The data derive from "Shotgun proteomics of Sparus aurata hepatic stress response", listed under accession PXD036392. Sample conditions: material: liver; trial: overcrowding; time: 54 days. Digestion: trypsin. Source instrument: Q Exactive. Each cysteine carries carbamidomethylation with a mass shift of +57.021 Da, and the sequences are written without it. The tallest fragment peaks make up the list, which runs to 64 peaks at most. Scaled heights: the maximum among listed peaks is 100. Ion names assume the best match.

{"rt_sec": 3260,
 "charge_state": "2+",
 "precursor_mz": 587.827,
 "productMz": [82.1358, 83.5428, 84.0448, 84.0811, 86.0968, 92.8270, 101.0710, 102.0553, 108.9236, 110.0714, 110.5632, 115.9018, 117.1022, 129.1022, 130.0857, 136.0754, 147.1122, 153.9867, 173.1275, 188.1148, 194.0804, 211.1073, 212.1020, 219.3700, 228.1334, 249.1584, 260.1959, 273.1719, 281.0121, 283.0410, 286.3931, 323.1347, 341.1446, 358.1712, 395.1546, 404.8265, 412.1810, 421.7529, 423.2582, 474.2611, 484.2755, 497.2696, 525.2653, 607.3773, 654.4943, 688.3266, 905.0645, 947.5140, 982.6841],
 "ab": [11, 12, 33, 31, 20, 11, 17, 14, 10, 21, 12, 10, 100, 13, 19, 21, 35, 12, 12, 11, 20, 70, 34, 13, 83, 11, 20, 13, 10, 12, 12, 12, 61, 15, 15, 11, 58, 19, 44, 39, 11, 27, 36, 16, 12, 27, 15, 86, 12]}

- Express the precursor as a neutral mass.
  Mass (neutral) 1173.639 Da, computed as (m/z − 1.00728) × 2.

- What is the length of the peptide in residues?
  10 amino acid residues.

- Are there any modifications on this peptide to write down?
  No reportable modification.

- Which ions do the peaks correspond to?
  147.1122 is y1, 260.1959 is y2, 423.2582 is y3, 607.3773 is y5, 947.5140 is y8, 474.2611 is y8 2+, 228.1334 is b2, 129.1022 is y1-H2O, 130.0857 is y1-NH3, 211.1073 is b2-NH3, 323.1347 is int. PNE-H2O, 341.1446 is int. PNE, 412.1810 is int. PNEA, 525.2653 is int. PNEAI, 688.3266 is int. PNEAIY, 84.0448 is Imm-E-H2O, 84.0811 is Imm-K-NH3, 86.0968 is Imm-L/I, 101.0710 is Imm-Q, 102.0553 is Imm-E, 136.0754 is Imm-Y

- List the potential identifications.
  VQPNEAIYLK (99%)

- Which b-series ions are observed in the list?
  b2.

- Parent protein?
  Glucose-6-phosphate 1-dehydrogenase (G6PD, A0A671XWC8), residues 419 to 428.